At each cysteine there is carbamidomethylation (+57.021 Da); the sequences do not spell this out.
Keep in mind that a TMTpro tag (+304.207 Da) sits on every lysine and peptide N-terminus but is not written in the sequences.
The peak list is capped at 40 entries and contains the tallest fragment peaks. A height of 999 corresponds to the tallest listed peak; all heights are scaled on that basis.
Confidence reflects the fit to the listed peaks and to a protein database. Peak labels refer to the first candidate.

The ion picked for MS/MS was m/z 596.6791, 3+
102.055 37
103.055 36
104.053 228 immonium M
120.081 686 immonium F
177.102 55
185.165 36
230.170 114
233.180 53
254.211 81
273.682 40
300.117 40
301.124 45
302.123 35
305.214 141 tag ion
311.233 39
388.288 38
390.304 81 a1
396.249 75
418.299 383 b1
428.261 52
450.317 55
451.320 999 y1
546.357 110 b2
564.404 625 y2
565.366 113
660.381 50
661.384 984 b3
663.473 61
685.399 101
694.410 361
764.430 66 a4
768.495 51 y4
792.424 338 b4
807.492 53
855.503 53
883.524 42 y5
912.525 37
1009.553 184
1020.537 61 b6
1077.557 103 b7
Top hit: LQDMLDGFIK (confidence 99%)
Mods: only the fixed ones
Molecular formula: C69[13C]14H136N14[15N]4O22S
Intensity explained: 73%
Backbone bonds with an ion: 9 of 9
Protein match: Eukaryotic translation initiation factor 5 (EIF5, P55010)
Protein positions: 85-94
Organism: Homo sapiens
Measured neutral mass: 1787.015 Da
Further peaks fit a co-eluting peptide: LFEISDIVIK/3 at m/z 595.71, with 565.366 -> b2, 663.473 -> y3, 694.410 -> b3, 807.492 -> b4, 1009.553 -> b6

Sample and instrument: Sample species: Homo sapiens. PC3 cells treated with gemfibrozil or DMSO, heat-challenged at several temperatures, soluble proteins digested, TMT16 labelled and pooled per temperature, fractionated offline, analysed on a Q Exactive. The sample: strain: PC3; fraction: 18. The peptides result from digestion with trypsin. The fragmentation method was HCD, and the measurements were made on Q Exactive.